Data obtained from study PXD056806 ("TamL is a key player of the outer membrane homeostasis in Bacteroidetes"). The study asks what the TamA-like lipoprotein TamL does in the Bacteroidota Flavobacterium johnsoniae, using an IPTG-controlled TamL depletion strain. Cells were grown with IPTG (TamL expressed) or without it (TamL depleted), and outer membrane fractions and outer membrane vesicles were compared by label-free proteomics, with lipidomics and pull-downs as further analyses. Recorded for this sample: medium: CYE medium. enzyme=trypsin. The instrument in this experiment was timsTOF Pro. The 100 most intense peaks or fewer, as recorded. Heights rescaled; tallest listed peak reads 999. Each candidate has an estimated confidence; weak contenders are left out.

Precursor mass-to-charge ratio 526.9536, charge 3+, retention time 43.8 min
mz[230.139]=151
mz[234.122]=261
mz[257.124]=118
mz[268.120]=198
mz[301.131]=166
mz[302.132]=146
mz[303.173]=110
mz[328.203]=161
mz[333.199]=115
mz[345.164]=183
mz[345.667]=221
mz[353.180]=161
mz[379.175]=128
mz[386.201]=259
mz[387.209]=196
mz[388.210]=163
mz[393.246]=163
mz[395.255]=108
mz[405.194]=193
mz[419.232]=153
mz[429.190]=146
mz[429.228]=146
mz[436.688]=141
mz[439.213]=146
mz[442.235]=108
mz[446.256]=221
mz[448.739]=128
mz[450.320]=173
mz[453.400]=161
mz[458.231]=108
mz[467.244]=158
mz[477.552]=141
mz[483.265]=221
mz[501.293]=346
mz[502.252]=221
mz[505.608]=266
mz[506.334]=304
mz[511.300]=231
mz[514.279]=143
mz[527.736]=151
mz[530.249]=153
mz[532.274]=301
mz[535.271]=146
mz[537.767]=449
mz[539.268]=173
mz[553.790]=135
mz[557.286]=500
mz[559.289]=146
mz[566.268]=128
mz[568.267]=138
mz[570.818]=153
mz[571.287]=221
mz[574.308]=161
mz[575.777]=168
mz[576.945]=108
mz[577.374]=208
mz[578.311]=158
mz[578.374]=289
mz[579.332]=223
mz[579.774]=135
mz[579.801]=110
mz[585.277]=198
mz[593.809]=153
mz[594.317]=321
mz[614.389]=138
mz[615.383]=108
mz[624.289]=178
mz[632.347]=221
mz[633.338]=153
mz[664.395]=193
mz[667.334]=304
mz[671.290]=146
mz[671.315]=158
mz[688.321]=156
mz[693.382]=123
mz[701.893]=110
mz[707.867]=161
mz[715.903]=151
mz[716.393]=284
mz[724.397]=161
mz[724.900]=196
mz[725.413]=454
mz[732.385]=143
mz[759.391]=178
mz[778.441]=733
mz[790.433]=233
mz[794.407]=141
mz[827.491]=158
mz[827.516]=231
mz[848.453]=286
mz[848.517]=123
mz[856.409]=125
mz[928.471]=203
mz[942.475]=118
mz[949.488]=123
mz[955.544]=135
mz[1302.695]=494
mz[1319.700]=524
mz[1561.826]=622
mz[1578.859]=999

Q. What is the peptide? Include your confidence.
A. MKYHQINSALFVK
P(correct): 99%

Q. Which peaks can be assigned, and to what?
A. internal-INSA 386.201 | y3 393.246 | b3-H2O 405.194 | b7^2+ 458.231 | y9-H2O^2+ 501.293 | y4 506.334 | y5 577.374 | b10-NH3^2+ 585.277 | b10^2+ 593.809 | y6 664.395 | b11^2+ 667.334 | b5-NH3 671.290 | b5 688.321 | b12-H2O^2+ 707.867 | y12-NH3^2+ 715.903 | y12^2+ 724.397 | y12^2+ isotope 724.900 | y7 778.441 | y11-NH3 1302.695 | y11 1319.700

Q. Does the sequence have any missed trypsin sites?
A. Cleavage did not occur after K2; the total is 1.

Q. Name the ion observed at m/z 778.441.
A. Ion y7 is the peak at m/z 778.441: the last 7 residues (NSALFVK), charge 1+.